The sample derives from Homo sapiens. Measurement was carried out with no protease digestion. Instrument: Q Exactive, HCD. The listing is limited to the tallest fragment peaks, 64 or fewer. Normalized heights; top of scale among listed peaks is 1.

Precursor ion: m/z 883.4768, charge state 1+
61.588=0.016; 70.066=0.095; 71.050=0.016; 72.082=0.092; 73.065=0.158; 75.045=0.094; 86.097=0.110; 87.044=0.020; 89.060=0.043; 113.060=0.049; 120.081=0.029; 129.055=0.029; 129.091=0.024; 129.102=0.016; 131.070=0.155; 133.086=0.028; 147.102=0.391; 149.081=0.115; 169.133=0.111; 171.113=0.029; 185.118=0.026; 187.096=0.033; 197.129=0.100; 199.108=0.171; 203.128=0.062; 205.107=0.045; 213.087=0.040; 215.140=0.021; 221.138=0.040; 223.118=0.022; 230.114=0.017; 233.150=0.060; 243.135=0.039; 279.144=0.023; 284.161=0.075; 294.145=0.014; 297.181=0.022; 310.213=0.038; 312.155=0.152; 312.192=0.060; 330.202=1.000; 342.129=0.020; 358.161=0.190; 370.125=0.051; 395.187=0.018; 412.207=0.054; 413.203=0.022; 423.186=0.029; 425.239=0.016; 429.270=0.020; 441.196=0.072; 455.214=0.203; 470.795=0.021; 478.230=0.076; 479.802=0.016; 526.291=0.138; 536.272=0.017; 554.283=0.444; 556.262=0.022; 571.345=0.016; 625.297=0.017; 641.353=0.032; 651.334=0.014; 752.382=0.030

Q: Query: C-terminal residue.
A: L/I = leucine or isoleucine.

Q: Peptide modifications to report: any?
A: No, none.

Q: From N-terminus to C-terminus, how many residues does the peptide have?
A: 8 residues.

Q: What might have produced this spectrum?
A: IEDPVPTL (confidence 99%)

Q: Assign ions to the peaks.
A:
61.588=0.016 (n/a); 70.066=0.095 (immonium P); 71.050=0.016 (n/a); 72.082=0.092 (immonium V); 73.065=0.158 (n/a); 75.045=0.094 (n/a); 86.097=0.110 (immonium L/I); 87.044=0.020 (n/a); 89.060=0.043 (n/a); 113.060=0.049 (n/a); 120.081=0.029 (n/a); 129.055=0.029 (n/a); 129.091=0.024 (n/a); 129.102=0.016 (n/a); 131.070=0.155 (n/a); 133.086=0.028 (n/a); 147.102=0.391 (n/a); 149.081=0.115 (n/a); 169.133=0.111 (internal PV-CO); 171.113=0.029 (internal PT-CO); 185.118=0.026 (n/a); 187.096=0.033 (n/a); 197.129=0.100 (internal PV); 199.108=0.171 (internal PT); 203.128=0.062 (n/a); 205.107=0.045 (n/a); 213.087=0.040 (internal DP); 215.140=0.021 (a2); 221.138=0.040 (n/a); 223.118=0.022 (n/a); 230.114=0.017 (n/a); 233.150=0.060 (y2); 243.135=0.039 (b2); 279.144=0.023 (n/a); 284.161=0.075 (n/a); 294.145=0.014 (n/a); 297.181=0.022 (n/a); 310.213=0.038 (n/a); 312.155=0.152 (internal DPV); 312.192=0.060 (y3-H2O); 330.202=1.000 (y3); 342.129=0.020 (internal EDP); 358.161=0.190 (b3); 370.125=0.051 (n/a); 395.187=0.018 (n/a); 412.207=0.054 (n/a); 413.203=0.022 (n/a); 423.186=0.029 (n/a); 425.239=0.016 (n/a); 429.270=0.020 (y4); 441.196=0.072 (internal EDPV); 455.214=0.203 (b4); 470.795=0.021 (n/a); 478.230=0.076 (n/a); 479.802=0.016 (n/a); 526.291=0.138 (n/a); 536.272=0.017 (b5-H2O); 554.283=0.444 (b5); 556.262=0.022 (n/a); 571.345=0.016 (n/a); 625.297=0.017 (n/a); 641.353=0.032 (y6); 651.334=0.014 (b6); 752.382=0.030 (b7)